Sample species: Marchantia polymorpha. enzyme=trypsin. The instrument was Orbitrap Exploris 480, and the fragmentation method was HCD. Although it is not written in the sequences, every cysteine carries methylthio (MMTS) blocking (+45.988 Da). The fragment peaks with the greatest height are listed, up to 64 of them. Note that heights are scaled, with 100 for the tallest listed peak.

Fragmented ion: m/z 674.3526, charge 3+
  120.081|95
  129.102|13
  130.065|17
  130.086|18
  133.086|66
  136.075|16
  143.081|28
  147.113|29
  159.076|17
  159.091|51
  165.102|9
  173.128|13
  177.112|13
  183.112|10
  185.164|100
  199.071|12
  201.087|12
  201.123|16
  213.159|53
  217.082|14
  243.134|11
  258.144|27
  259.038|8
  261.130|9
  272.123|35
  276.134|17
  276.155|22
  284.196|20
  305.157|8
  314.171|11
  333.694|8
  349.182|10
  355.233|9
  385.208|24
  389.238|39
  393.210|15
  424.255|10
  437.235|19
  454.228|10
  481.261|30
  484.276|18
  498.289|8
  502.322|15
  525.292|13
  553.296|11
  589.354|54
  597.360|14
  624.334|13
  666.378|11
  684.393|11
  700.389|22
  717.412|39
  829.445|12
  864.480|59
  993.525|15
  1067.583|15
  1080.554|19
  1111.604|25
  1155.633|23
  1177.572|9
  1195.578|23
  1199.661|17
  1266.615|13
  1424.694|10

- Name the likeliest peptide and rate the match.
  1. LVAAELSAADSEFQSILEK: almost certain

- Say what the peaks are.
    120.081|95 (F immonium)
  129.102|13 (y1-H2O)
  130.065|17 (?)
  130.086|18 (y1-NH3)
  133.086|66 (?)
  136.075|16 (?)
  143.081|28 (int AA)
  147.113|29 (y1)
  159.076|17 (int SA)
  159.091|51 (?)
  165.102|9 (?)
  173.128|13 (int LS-CO)
  177.112|13 (?)
  183.112|10 (int LS-H2O)
  185.164|100 (a2)
  199.071|12 (int SE-H2O)
  201.087|12 (int AE)
  201.123|16 (int LS)
  213.159|53 (b2)
  217.082|14 (int SE)
  243.134|11 (int EL)
  258.144|27 (y2-H2O)
  259.038|8 (?)
  261.130|9 (?)
  272.123|35 (int AAE)
  276.134|17 (int FQ)
  276.155|22 (y2)
  284.196|20 (b3)
  305.157|8 (?)
  314.171|11 (int AEL)
  333.694|8 (?)
  349.182|10 (?)
  355.233|9 (b4)
  385.208|24 (int AAEL)
  389.238|39 (y3)
  393.210|15 (?)
  424.255|10 (?)
  437.235|19 (?)
  454.228|10 (?)
  481.261|30 (?)
  484.276|18 (b5)
  498.289|8 (?)
  502.322|15 (y4)
  525.292|13 (?)
  553.296|11 (?)
  589.354|54 (y5)
  597.360|14 (b6)
  624.334|13 (?)
  666.378|11 (b7-H2O)
  684.393|11 (b7)
  700.389|22 (y6-NH3)
  717.412|39 (y6)
  829.445|12 (?)
  864.480|59 (y7)
  993.525|15 (y8)
  1067.583|15 (?)
  1080.554|19 (y9)
  1111.604|25 (?)
  1155.633|23 (?)
  1177.572|9 (y10-H2O)
  1195.578|23 (y10)
  1199.661|17 (?)
  1266.615|13 (y11)
  1424.694|10 (y13)

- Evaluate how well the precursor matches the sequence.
  Calculated m/z 674.3528 implies an error of -0.2 ppm.